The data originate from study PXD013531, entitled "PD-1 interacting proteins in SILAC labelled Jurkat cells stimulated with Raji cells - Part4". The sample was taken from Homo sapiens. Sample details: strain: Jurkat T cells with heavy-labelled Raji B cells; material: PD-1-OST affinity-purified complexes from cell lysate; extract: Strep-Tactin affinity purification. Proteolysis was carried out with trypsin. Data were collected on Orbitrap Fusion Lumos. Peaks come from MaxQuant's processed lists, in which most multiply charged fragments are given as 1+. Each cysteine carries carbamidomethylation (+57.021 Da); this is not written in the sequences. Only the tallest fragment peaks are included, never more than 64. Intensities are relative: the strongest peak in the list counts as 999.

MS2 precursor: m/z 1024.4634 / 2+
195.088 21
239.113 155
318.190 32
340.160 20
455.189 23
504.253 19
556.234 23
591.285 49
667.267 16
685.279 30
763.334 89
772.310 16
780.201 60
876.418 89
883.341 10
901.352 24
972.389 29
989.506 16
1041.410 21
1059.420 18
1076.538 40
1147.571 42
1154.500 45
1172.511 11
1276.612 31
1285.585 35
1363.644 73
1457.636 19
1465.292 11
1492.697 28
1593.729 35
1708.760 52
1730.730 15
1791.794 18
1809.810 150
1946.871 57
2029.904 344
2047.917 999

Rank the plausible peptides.
1. THTDTESEASILGDSGEYK(+8) [99%]

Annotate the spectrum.
b2 239.113, y2 318.190, b3 340.160, b4 455.189, y4 504.253, b5 556.234, y5 591.285, b6-H2O 667.267, b6 685.279, y7 763.334, b7 772.310, y8 876.418, b8-H2O 883.341, b8 901.352, b9 972.389, y9 989.506, b10-H2O 1041.410, b10 1059.420, y10 1076.538, y11 1147.571, b11-H2O 1154.500, b11 1172.511, y12 1276.612, b12 1285.585, y13 1363.644, b14 1457.636, y14 1492.697, y15 1593.729, y16 1708.760, b17 1730.730, y17-H2O 1791.794, y17 1809.810, y18 1946.871, precursor 2047.917

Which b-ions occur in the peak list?
b2, b3, b4, b5, b6, b7, b8, b9, b10, b11, b12, b14 and b17.

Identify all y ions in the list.
y2, y4, y5, y7, y8, y9, y10, y11, y12, y13, y14, y15, y16, y17 and y18.

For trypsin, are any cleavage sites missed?
There are none.

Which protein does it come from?
Peptidyl-tRNA hydrolase 2, mitochondrial (PTRH2, Q9Y3E5), residues 48 to 66.